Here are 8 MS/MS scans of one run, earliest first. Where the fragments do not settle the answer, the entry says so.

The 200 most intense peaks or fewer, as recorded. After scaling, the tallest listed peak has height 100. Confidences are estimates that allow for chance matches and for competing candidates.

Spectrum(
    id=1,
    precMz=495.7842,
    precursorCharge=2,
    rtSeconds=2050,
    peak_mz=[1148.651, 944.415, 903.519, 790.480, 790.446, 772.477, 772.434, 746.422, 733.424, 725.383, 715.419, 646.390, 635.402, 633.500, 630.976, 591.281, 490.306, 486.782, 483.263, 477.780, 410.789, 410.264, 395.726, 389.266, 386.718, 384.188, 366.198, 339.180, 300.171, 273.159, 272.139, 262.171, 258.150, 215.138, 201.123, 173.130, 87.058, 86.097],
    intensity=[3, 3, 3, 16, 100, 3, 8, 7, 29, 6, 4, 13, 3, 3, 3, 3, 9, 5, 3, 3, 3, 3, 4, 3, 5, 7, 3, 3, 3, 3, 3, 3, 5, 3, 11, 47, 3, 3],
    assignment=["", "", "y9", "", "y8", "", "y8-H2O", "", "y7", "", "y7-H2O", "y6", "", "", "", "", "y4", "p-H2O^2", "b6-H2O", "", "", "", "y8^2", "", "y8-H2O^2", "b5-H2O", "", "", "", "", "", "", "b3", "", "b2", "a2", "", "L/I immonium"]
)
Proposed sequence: SLGSGVTTLR, 99%
Formula: C41H75N13O15

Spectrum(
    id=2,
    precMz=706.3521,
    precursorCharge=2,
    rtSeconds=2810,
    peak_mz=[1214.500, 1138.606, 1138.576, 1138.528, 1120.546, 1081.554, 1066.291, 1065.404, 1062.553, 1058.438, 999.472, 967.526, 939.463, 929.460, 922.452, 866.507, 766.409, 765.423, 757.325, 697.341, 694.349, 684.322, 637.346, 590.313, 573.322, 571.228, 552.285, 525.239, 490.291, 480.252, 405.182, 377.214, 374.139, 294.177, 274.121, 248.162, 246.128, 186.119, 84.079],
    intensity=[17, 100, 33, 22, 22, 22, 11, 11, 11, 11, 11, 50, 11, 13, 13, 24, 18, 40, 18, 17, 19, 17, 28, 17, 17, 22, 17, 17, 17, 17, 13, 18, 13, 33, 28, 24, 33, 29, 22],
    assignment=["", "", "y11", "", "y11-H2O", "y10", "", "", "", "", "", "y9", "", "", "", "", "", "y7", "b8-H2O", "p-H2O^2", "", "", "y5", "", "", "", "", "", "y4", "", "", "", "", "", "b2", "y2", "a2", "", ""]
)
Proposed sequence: SWGNTTGAFLETK, 99%
Formula: C63H94N16O21

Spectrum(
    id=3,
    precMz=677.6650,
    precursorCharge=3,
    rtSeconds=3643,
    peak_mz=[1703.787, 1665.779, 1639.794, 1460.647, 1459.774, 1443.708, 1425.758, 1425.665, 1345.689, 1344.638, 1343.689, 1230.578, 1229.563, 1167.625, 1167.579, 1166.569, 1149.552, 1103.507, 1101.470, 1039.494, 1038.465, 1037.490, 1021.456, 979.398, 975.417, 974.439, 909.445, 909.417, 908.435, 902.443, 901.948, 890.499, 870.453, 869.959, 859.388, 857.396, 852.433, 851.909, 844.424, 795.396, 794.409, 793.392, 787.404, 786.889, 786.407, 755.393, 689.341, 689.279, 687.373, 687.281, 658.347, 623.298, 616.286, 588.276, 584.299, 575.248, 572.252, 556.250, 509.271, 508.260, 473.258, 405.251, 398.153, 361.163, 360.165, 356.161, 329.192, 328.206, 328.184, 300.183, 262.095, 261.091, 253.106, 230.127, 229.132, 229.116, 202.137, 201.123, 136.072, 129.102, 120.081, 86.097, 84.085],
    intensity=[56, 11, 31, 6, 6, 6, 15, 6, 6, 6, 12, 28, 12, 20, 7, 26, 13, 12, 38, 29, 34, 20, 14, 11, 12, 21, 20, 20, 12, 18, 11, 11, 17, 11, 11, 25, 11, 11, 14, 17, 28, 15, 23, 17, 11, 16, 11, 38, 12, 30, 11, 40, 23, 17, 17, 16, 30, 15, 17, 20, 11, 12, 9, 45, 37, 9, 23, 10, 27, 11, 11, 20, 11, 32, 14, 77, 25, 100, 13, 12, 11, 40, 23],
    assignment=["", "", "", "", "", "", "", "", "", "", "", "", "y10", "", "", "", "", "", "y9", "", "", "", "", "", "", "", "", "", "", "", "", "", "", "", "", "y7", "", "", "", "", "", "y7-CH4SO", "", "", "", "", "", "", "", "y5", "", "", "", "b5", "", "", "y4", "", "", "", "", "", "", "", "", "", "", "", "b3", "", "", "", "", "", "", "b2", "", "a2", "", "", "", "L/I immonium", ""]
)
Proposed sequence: DLVMEVIKEDGIDSYM[Oxidation]R at M+2, 99%
Formula: C86H141N21O31S2

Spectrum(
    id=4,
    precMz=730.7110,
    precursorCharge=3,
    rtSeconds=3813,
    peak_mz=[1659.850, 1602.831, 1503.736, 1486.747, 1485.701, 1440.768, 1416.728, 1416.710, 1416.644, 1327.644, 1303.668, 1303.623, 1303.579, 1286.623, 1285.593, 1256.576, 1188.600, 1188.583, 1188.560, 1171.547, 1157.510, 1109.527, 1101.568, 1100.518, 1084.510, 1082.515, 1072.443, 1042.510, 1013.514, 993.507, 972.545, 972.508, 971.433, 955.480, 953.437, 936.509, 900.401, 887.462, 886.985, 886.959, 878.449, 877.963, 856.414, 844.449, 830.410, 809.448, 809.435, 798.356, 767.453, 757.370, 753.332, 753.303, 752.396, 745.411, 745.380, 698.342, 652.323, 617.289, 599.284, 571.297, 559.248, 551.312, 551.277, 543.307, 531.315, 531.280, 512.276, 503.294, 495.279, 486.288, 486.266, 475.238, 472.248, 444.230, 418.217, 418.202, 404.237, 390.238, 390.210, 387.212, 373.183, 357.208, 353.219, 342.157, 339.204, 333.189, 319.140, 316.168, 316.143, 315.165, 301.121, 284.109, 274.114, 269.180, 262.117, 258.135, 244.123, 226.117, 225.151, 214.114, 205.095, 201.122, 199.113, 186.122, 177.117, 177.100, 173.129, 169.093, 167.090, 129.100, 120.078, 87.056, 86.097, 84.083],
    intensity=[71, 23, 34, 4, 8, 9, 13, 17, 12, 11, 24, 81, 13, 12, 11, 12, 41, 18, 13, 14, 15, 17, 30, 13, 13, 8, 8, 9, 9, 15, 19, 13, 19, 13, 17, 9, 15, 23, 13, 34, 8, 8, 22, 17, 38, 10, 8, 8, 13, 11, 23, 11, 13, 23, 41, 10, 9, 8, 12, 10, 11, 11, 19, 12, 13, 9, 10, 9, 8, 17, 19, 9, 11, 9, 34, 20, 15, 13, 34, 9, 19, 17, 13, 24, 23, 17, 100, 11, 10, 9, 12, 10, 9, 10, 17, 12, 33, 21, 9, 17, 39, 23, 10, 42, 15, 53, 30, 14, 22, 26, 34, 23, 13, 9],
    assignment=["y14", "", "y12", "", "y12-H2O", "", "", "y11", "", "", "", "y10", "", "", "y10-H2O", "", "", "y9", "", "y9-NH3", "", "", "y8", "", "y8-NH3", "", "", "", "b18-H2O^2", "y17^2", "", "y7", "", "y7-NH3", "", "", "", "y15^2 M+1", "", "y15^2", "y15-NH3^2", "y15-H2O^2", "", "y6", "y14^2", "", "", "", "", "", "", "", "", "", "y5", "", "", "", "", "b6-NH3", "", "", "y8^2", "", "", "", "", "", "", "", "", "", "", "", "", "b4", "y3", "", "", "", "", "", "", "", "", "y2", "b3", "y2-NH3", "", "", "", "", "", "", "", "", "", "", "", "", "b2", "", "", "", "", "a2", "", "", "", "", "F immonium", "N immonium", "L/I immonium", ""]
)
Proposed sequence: GFNVIGVSIDSEQVH[Carbamidomethyl]FAWK, 70%; else something unlisted, 30%

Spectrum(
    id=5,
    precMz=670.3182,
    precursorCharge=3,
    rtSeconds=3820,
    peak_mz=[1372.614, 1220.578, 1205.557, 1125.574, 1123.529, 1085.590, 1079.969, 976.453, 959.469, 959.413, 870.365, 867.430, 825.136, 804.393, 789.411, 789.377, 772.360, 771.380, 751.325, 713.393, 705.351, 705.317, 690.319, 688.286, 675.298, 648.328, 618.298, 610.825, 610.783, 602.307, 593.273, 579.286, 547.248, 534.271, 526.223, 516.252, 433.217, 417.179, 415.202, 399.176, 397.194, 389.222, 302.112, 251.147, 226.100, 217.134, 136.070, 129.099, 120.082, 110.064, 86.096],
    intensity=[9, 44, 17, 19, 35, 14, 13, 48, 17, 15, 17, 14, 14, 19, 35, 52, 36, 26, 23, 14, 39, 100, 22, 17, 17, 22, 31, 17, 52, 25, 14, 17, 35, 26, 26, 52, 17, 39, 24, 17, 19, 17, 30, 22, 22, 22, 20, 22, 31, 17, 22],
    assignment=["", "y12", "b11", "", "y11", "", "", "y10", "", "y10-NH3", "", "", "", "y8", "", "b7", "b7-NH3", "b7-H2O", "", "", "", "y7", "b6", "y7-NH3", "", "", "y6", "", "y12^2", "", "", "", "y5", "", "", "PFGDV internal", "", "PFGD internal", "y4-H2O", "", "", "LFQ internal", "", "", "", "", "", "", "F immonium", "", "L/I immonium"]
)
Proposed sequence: N[Deamidated]GELFQVPFGDVSANDNGK, 75%; else NGELFQ[Deamidated]VPFGDVSANDNGK, 5%; else something unlisted, 20%

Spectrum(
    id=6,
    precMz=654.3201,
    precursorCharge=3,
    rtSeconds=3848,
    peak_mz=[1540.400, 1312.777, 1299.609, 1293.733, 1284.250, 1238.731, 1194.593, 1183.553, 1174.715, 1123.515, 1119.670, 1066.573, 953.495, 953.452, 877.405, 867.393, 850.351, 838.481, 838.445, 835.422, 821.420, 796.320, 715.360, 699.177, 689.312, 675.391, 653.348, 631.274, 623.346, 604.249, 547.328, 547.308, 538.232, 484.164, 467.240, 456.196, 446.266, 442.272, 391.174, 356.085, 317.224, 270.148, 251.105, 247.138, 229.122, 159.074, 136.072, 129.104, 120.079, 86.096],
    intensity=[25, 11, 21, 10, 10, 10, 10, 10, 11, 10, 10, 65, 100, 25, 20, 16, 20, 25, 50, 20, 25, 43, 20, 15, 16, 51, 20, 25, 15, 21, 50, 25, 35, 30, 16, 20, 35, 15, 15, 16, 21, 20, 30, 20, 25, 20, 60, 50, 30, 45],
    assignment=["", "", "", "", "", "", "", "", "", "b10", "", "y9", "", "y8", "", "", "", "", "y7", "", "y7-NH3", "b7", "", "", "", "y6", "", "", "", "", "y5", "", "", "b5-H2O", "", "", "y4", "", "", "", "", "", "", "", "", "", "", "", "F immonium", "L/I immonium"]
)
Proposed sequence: EEDGAFFVIDYQTSLAR, 90%
Formula: C88H129N21O30

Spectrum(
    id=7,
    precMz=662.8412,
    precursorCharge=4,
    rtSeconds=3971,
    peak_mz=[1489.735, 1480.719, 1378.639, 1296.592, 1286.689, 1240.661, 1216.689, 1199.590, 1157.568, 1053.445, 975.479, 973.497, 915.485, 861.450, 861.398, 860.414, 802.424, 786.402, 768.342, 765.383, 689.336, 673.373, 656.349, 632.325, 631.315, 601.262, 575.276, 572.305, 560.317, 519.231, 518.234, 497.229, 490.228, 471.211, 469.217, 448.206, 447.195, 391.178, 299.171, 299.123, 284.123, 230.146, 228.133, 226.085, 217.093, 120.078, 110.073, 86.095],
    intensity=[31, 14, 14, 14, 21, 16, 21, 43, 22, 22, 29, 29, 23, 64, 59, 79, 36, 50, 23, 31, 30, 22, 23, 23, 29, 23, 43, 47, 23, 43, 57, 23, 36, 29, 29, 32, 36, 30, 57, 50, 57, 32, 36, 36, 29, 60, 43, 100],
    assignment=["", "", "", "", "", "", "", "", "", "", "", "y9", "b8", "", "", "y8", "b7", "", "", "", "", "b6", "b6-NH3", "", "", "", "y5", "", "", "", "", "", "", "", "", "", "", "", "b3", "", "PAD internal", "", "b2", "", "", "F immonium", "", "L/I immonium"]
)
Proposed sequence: LNAIFNEIPADYAIELPSTNAENK at M+1, 85%; else something unlisted, 15%
Formula: C118H183N29O40

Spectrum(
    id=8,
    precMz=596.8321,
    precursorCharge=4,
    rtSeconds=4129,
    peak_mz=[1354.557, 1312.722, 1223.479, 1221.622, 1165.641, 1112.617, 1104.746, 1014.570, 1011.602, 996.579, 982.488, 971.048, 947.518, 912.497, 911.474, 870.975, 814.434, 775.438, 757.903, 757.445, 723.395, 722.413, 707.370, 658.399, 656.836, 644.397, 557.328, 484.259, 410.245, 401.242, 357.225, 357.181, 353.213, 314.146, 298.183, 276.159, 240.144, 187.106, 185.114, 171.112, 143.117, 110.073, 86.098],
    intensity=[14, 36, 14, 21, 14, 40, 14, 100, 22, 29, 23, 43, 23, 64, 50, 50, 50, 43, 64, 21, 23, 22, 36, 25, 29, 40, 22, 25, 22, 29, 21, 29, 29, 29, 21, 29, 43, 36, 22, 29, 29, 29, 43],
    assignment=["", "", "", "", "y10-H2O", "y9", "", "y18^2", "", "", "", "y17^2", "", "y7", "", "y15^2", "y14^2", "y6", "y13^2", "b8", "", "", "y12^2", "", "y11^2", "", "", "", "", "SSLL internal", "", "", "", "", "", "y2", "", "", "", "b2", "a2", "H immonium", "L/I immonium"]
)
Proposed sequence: AVSVSSLLLTTEATVHEIKEEK, 90%
Formula: C104H178N26O37

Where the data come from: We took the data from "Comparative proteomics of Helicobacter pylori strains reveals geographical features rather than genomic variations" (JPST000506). Protease for the digest: trypsin.